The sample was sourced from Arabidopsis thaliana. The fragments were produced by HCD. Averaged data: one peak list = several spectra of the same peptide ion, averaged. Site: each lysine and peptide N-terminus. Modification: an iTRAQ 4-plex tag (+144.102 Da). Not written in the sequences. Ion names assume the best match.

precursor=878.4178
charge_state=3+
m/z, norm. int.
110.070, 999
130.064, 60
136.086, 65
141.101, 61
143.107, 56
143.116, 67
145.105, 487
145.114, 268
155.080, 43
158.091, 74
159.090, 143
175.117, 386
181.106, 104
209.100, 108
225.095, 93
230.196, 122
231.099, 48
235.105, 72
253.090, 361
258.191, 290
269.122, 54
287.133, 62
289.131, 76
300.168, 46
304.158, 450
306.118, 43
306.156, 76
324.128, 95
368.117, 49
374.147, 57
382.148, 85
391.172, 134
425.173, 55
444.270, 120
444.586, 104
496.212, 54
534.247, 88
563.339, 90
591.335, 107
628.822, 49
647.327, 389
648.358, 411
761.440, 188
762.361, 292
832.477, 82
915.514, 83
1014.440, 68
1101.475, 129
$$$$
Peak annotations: immonium H at 110.070 | intact tag at 145.105 | y2 at 304.158 | b4 at 648.358 | y5 at 647.327 | y1 at 175.117 | int HD at 253.090 | y6 at 762.361 | b1 at 258.191 | b5 at 761.440 | immonium W at 159.090 | int WFG at 391.172 | y9 at 1101.475 | a1 at 230.196 | b2 at 444.270 | int AH at 209.100 | b3 at 591.335 | int AH-CO at 181.106 | int AHD at 324.128 | int SH at 225.095 | a3 at 563.339 | y4 at 534.247 | b7-H2O at 915.514 | b6 at 832.477 | y1-NH3 at 158.091 | y8 at 1014.440 | y2-NH3 at 287.133 | int TAHD at 425.173 | b10²⁺ at 628.822 | int HDD at 368.117 | int TE at 231.099
Interpretation: IWFGIATAHDFESHDDITEER
Conf.: high, 99%
Mods: only the fixed ones
Cleavages seen: 14 of 20
Order not shown by the fragments: T7-D10, F11-E12, H14-D15, T18-E19